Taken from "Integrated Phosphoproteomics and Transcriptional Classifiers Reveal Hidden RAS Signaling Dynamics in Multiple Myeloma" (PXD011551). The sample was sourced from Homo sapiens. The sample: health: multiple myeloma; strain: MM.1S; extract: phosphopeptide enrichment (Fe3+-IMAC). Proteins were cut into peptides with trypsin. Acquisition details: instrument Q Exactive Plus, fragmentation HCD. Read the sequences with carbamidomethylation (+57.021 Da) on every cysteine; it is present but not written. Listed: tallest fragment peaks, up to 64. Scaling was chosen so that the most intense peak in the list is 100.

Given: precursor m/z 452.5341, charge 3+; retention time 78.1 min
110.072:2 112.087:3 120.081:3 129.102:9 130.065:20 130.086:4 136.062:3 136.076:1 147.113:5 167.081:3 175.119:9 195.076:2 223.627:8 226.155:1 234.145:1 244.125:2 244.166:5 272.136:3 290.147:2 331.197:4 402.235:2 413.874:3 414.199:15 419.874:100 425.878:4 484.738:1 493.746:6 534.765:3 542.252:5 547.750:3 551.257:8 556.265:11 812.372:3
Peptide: RDGWS[Phospho]LDRDR (prob. 0.99)
Modifications: phosphorylation on S5; Formula: C52H83N20O21P; Mass error: +1.9 ppm; Share of listed intensity explained: 58%; Backbone bonds with an ion: 4 of 9; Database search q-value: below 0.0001; Neutral mass: 1354.580 Da
Annotation: 419.874 is precursor-H3PO4^3+ | 175.119 is y1 | 551.257 is y9-H3PO4^2+ | 223.627 is y3^2+ | 493.746 is y8-H3PO4^2+ | 542.252 is b9-H3PO4^2+ | 112.087 is immonium R-NH3 | 272.136 is b2 | 812.372 is b7-H3PO4 | 290.147 is y2 | 484.738 is b8-H3PO4^2+